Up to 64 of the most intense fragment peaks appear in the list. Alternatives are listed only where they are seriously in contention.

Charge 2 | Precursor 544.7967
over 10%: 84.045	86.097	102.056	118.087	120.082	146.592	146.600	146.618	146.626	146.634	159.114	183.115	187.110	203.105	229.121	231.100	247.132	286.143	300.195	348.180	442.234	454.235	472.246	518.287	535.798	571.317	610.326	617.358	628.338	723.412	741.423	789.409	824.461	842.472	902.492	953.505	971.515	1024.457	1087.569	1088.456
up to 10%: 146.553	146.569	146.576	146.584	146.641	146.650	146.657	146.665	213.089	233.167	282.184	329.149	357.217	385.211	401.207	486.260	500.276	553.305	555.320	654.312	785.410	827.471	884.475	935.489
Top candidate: SVLGDVGITEV
Certainty: very high
Molecular formula: C47H81N11O18 | Error: +2.5 ppm | Share of listed intensity explained: 69% | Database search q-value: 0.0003 | From protein: Alpha-1-antiproteinase (SERPINA1, P34955) | Residues: 323-333 | Precursor neutral mass: 1087.579 Da | Order not shown by the fragments: S1-V2
Explained peaks: 953.505 is b10-H2O; 159.114 is a2; 741.423 is b8; 86.097 is immonium L/I; 971.515 is b10; 118.087 is y1; 229.121 is y2-H2O; 187.110 is b2; 348.180 is y3; 231.100 is TE internal; 842.472 is b9; 902.492 is y9; 571.317 is b6; 824.461 is b9-H2O; 789.409 is y8; 610.326 is b7-H2O; 518.287 is y5; 286.143 is LGD internal; 723.412 is b8-H2O; 300.195 is b3; 247.132 is y2; 102.056 is immonium E; 472.246 is b5; 203.105 is TE-CO internal; 628.338 is b7; 617.358 is y6; 454.235 is b5-H2O; 84.045 is immonium E-H2O; 535.798 is precursor-H2O++; 553.305 is b6-H2O; 357.217 is b4; 213.089 is TE-H2O internal; 401.207 is GITE internal; 884.475 is y9-H2O; 500.276 is y5-H2O; 385.211 is VLGD internal; 329.149 is GDVG internal; 282.184 is b3-H2O

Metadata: Material from Homo sapiens was analysed. Prep note: protease digestion skipped. Which instrument? Orbitrap Fusion.